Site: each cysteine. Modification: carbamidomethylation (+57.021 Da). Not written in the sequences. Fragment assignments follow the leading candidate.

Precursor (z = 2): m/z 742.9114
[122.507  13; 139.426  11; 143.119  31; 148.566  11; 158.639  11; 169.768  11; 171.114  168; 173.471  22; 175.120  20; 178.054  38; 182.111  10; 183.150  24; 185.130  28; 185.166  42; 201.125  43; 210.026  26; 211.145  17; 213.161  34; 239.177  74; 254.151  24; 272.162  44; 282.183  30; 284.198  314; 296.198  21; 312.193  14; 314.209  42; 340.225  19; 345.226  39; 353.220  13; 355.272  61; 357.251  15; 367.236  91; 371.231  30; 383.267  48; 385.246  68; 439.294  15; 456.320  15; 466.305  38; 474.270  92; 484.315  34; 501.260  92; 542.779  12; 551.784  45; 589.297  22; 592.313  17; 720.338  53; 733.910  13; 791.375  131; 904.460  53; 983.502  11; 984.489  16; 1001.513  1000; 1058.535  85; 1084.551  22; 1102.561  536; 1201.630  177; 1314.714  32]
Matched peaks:
- 175.120: y1
- 345.226: y3
- 474.270: y4
- 589.297: y5
- 720.338: y6
- 791.375: y7
- 904.460: y8
- 1001.513: y9
- 501.260: y9++
- 1102.561: y10
- 551.784: y10++
- 1201.630: y11
- 1314.714: y12
- 171.114: b2
- 284.198: b3
- 383.267: b4
- 484.315: b5
- 983.502: y9-H2O
- 984.489: y9-NH3
- 1084.551: y10-H2O
- 542.779: y10-H2O++
- 592.313: y11-H2O++
- 466.305: b5-H2O
- 143.119: a2
- 355.272: a4
- 456.320: a5
- 733.910: parent-H2O++
- 183.150: int(PI-CO)
- 185.130: int(AL)
- 185.166: int(LV-CO)
- 201.125: int(VT)
- 211.145: int(PI)
- 213.161: int(LV)
- 282.183: int(PIA)
- 296.198: int(LVT-H2O)
- 312.193: int(TPI)
- 314.209: int(LVT)
- 385.246: int(ALVT)
Interpretation: VALVTPIAMDEGLR (99%)
Modifications: none
Precursor mass error: +0.9 ppm
Explained intensity: 86%
Precursor neutral mass: 1483.808 Da
Peptide ends: one end was not made by the enzyme
Order not shown by the fragments: V1-A2, G12-L13

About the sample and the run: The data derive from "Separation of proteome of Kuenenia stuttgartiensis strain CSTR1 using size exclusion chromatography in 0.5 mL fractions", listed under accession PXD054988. The material is from Candidatus Kuenenia stuttgartensis. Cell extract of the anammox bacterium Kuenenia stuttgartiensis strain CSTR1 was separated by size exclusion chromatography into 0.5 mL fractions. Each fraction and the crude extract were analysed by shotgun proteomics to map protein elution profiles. Sample conditions: run type: fraction series; strain: CSTR1; material: cell extract; extract: size exclusion fraction F18 (0.5 mL); fraction: F18. The sample was digested using trypsin. Acquisition: HCD on Orbitrap Fusion.